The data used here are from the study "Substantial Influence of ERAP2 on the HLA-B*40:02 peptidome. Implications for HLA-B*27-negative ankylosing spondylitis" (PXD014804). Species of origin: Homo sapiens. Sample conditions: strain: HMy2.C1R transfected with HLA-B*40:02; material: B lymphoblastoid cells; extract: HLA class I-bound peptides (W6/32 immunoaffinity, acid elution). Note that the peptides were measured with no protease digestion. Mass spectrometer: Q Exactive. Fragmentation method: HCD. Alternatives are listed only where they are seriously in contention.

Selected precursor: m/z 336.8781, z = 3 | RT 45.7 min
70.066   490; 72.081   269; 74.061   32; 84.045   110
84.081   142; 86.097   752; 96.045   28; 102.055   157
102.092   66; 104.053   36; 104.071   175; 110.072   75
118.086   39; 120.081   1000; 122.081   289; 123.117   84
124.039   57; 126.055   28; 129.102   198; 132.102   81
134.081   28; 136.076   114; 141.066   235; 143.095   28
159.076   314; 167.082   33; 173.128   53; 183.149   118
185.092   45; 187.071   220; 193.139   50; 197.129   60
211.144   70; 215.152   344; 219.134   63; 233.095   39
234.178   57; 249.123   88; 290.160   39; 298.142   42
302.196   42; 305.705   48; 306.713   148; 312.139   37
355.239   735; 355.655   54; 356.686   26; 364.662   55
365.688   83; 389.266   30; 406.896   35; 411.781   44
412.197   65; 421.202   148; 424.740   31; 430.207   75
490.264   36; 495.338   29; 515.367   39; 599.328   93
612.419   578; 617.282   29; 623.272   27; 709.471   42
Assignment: GELPPIRKV 99%
Chemical formula: C46H81N13O12 | Calculated monoisotopic mass: 1007.6128 Da | Mass error: -0.3 ppm | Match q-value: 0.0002 | Protein: Ciliogenesis and planar polarity effector 1 (CPLANE1, Q9H799) | Species: Homo sapiens | Residues whose order the peaks leave open: G1-E2, I6-K8
Peak labels:
86.097  imm L/I
355.239  y6++
612.419  y5
70.066  imm P
159.076  a2
72.081  imm V
187.071  b2
102.055  imm E
306.713  y5++
84.081  imm K-NH3
183.149  internal LP-CO
84.045  imm E-H2O
211.144  internal LP
411.781  y7++
709.471  y6
118.086  y1
515.367  y4
495.338  internal PIRK